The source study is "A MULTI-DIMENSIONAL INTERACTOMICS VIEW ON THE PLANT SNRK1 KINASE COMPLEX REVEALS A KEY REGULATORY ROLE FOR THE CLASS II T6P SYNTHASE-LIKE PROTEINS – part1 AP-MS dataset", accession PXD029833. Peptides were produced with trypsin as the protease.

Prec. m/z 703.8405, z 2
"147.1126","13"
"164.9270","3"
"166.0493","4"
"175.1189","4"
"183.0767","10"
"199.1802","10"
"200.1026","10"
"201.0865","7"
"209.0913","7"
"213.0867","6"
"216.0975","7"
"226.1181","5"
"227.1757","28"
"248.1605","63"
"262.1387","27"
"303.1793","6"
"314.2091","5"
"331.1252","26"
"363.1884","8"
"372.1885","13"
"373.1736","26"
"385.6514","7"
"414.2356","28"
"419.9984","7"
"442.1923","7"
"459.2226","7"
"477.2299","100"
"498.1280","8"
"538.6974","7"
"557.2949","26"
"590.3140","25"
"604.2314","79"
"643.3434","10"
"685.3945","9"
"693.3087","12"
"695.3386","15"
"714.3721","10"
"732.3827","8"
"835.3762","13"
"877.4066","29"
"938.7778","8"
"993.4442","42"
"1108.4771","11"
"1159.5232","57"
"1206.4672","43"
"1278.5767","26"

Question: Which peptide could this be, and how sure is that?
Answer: KGIDGTAASNEDTK (99%)

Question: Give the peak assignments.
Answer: 147.1126 y1, 248.1605 y2, 363.1884 y3, 693.3087 y6, 835.3762 y8, 993.4442 y10, 1108.4771 y11, 1278.5767 y13, 414.2356 b4, 643.3434 b7, 714.3721 b8, 1159.5232 b12, 695.3386 precursor-NH3²⁺, 331.1252 internal SNE

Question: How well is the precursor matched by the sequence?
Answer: Referenced to the computed m/z of 703.8415, the error is -1.5 ppm.

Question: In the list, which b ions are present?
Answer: b4, b7, b8 and b12.

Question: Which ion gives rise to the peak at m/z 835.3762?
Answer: It is y8 at m/z 835.3762: the last 8 residues (AASNEDTK), charge 1+.